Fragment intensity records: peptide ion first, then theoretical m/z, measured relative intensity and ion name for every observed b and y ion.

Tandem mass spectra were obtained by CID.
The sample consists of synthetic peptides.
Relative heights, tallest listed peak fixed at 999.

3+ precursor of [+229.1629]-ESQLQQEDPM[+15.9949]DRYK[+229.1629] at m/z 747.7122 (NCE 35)
1546.69(42) b11
1187.57(541) b8
1072.55(62) b7
941.96(42) y13^2
815.45(21) b5
687.39(21) b4
585.29(42) y7^2
574.30(21) b3
539.34(21) y2
527.78(999) y6^2
376.28(21) y1
348.22(187) y3^2

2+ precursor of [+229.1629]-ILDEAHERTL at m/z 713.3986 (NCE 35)
1083.54(260) y9
1037.55(140) b7
970.46(150) y8
908.50(100) b6
855.43(869) y7
771.45(160) b5
726.39(260) y6
700.41(230) b4
655.35(70) y5
647.85(80) b9^2
597.33(320) b8^2
571.37(999) b3
519.28(90) b7^2
518.29(50) y4
456.34(90) b2
454.76(50) b6^2
428.22(10) y7^2
389.25(130) y3
343.25(150) b1

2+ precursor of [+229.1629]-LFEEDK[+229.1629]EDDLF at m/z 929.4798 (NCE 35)
1515.71(30) y10
1368.64(20) y9
1239.59(30) y8
1110.55(30) y7
995.52(140) y6
863.43(210) b5
846.94(320) b10^2
790.40(999) b9^2
748.41(40) b4
732.88(420) b8^2
684.82(20) y9^2
675.37(60) b7^2
620.30(20) y8^2
619.37(50) b3
610.85(20) b6^2
490.32(20) b2
343.25(30) b1

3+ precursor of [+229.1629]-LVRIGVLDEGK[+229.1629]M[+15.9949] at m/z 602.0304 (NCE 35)
867.60(67) b6
824.40(333) y5
820.02(133) b11^2
709.38(266) y4
641.39(67) b10^2
612.88(266) b9^2
548.36(999) b8^2
547.29(400) y8^2
490.84(333) b7^2
434.30(200) b6^2
384.77(67) b5^2
343.25(67) b1

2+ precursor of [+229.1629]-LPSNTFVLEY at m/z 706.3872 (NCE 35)
1230.69(32) b9
1101.65(548) b8
1069.52(97) y9
988.57(999) b7
889.50(483) b6
742.43(97) b5
670.34(32) y5
641.38(64) b4
523.28(97) y4
424.21(226) y3
343.25(193) b1
311.12(129) y2

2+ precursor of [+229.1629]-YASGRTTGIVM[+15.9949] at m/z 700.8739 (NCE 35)
1235.69(90) b10
1136.63(170) b9
1023.54(30) b8
1008.51(190) y10
966.52(20) b7
937.48(110) y9
865.47(20) b6
850.45(40) y8
764.43(40) b5
637.32(50) y6
618.35(999) b10^2
608.32(30) b4
568.82(509) b9^2
551.30(80) b3
536.27(10) y5
512.27(120) b8^2
483.76(40) b7^2
464.27(120) b2
435.23(10) y4
433.24(50) b6^2
393.23(200) b1
382.72(60) b5^2
265.12(60) y2

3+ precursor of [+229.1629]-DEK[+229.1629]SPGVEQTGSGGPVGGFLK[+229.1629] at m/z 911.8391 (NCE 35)
1903.01(10) y18
1815.98(50) y17
1787.92(60) b14
1730.90(40) b13
1673.87(30) b12
1661.91(10) y15
1586.84(40) b11
1562.84(70) y14
1529.82(50) b10
1433.80(90) y13
1428.77(80) b9
1305.74(170) y12
1300.71(130) b8
1204.69(310) y11
1195.16(280) y20^2
1179.62(120) b20^2
1171.67(140) b7
1147.67(170) y10
1130.64(120) y19^2
1123.08(120) b19^2
1072.60(30) b6
1060.64(330) y9
1049.54(160) b18^2
1021.03(160) b17^2
1015.58(10) b5
1003.61(240) y8
992.52(480) b16^2
952.01(40) y18^2
946.59(480) y7
942.99(140) b15^2
918.53(130) b4
894.46(450) b14^2
865.95(280) b13^2
859.97(50) y16^2
849.54(90) y6
837.44(390) b12^2
831.50(100) b3
793.92(280) b11^2
781.92(20) y14^2
765.41(230) b10^2
750.47(999) y5
717.40(20) y13^2
714.89(490) b9^2
693.45(300) y4
653.37(50) y12^2
650.86(340) b8^2
636.43(180) y3
602.85(30) y11^2
586.34(160) b7^2
574.34(20) y10^2
536.81(90) b6^2
530.82(10) y9^2
508.29(10) b5^2
502.31(30) y8^2
489.36(180) y2
474.24(170) b2
459.77(100) b4^2
425.27(10) y6^2
416.25(20) b3^2
376.28(260) y1
375.74(10) y5^2
345.20(120) b1

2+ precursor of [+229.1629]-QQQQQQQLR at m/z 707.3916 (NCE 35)
1239.66(999) b8
1126.58(120) b7
1056.55(290) y8
998.52(190) b6
928.50(180) y7
870.46(140) b5
800.44(140) y6
742.40(230) b4
672.38(120) y5
614.35(190) b3
544.32(100) y4
486.29(90) b2
400.72(10) y6^2
358.23(350) b1
272.66(40) y4^2

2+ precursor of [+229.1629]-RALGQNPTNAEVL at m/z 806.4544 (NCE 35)
1381.74(30) b11
1252.70(20) b10
1181.66(20) b9
1067.62(20) b8
869.52(100) b6
755.47(40) b5
743.39(30) y7
740.91(529) b12^2
691.37(999) b11^2
627.41(160) b4
591.33(100) b9^2
570.39(20) b3
534.31(20) b8^2
435.26(10) b6^2
386.27(10) b1

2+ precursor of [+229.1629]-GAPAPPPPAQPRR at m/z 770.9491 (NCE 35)
1366.78(999) b12
1254.71(30) y12
1183.67(260) y11
1113.63(220) b10
1086.62(30) y10
1015.58(490) y9
985.57(70) b9
918.53(110) y8
821.47(80) y7
724.42(130) y6
720.42(90) b6
683.89(929) b12^2
627.86(60) y12^2
627.37(50) y5
623.37(120) b5
592.34(170) y11^2
556.33(20) y4
543.81(50) y10^2
526.32(799) b4
508.29(190) y9^2
459.77(30) y8^2
455.28(100) b3
428.27(80) y3
411.24(120) y7^2
362.71(20) y6^2
358.23(450) b2
331.22(20) y2
287.19(120) b1

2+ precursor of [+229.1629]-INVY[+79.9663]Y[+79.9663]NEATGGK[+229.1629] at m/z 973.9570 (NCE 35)
1604.66(719) y11
1571.64(350) b11
1514.62(90) b10
1490.62(420) y10
1457.60(110) b9
1391.55(360) y9
1356.55(589) b8
1285.51(759) b7
1156.47(410) b6
1148.52(220) y8
1042.42(220) b5
905.49(380) y7
802.83(70) y11^2
799.40(250) b4
791.45(400) y6
745.81(30) y10^2
662.40(999) y5
591.37(859) y4
574.76(30) y8^2
556.37(450) b3
490.32(979) y3
457.30(669) b2
433.30(330) y2
376.28(579) y1
343.25(619) b1

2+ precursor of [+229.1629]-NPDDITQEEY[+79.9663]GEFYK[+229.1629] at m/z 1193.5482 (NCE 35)
1945.83(90) y13
1847.76(60) b13
1830.80(210) y12
1715.78(370) y11
1700.69(80) b12
1602.69(230) y10
1514.62(60) b10
1373.59(20) y8
1271.60(120) b9
1244.54(40) y7
1142.55(190) b8
1115.50(360) y6
1021.95(110) y14^2
1013.51(260) b7
973.42(30) y13^2
915.91(30) y12^2
885.45(130) b6
872.47(210) y5
858.39(20) y11^2
815.45(60) y4
784.40(290) b5
687.30(110) y8^2
686.41(220) y3
671.32(999) b4
556.29(470) b3
539.34(180) y2
441.27(20) b2
376.28(100) y1
344.21(110) b1

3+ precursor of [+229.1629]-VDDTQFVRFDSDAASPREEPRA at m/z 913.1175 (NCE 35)
1654.79(150) b12
1452.73(180) b10
1285.61(80) y12
1246.60(30) b20^2
1205.06(40) y21^2
1198.58(999) y11
1190.64(130) b8
1147.54(130) y20^2
1133.55(190) b18^2
1090.03(240) y19^2
1083.55(180) y10
1069.03(70) b17^2
1039.51(10) y18^2
1034.54(40) b7
1012.52(30) y9
990.98(20) b16^2
942.45(40) b15^2
941.48(20) y8
935.47(30) b6
901.94(170) y16^2
898.94(160) b14^2
863.42(250) b13^2
854.45(130) y7
852.41(40) y15^2
827.90(460) b12^2
788.40(70) b5
774.36(30) y14^2
770.39(20) b11^2
757.40(30) y6
726.87(609) b10^2
700.82(20) y13^2
669.36(20) b9^2
660.34(20) b4
643.31(210) y12^2
601.29(30) y5
599.79(30) y11^2
595.82(30) b8^2
559.29(310) b3
542.28(470) y10^2
506.76(60) y9^2
472.25(50) y4
471.24(10) y8^2
444.27(150) b2
427.73(20) y7^2
343.21(340) y3
329.24(20) b1
301.15(10) y5^2